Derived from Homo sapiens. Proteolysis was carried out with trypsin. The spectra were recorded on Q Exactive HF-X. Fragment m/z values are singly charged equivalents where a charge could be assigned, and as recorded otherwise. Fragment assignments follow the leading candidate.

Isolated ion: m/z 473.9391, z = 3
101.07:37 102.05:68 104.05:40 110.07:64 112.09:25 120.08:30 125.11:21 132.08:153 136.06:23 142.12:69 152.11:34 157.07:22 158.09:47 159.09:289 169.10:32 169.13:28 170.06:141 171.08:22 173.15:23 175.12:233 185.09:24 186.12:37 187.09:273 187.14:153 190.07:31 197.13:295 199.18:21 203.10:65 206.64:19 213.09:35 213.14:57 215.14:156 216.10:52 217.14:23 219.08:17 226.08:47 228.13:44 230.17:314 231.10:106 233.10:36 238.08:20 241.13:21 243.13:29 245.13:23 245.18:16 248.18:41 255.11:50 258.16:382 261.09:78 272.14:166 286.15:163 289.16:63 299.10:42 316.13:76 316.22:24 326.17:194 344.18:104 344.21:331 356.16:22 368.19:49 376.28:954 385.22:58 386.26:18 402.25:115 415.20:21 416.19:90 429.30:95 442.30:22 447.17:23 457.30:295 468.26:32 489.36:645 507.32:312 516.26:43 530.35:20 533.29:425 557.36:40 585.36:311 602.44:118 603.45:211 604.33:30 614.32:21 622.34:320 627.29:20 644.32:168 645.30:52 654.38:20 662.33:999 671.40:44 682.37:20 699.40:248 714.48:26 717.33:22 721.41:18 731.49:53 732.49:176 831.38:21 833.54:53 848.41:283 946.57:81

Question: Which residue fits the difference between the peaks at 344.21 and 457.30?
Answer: The gap equals 113.09 and corresponds to leucine or isoleucine (L/I), which has a residue mass of 113.08.

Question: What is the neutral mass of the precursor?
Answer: Computed: 1418.795 Da. Method: (m/z − 1.00728) × 3.

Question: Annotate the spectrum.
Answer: 101.07 imm(Q), 104.05 imm(M), 230.17 cleaved tag, 316.22 a1, 344.21 b1, 376.28 y1, 429.30 a2, 457.30 b2, 507.32 y2, 557.36 a3, 585.36 b3, 604.33 y3-18, 622.34 y3, 671.40 a4, 682.37 b4-17, 699.40 b4, 721.41 y4

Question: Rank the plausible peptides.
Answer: [+229.1629]-NLQNVDMK[+229.1629] (secure, 99%)

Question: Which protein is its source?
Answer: CD44 antigen (CD44, P16070), residues 732 to 739.

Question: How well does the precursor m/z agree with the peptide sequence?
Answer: Computed m/z 473.9392, giving -0.2 ppm error.

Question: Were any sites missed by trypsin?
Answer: No, none.

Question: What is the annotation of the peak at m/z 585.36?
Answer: At m/z 585.36 the ion is b3, which denotes the first 3 residues (NLQ), charge 1+.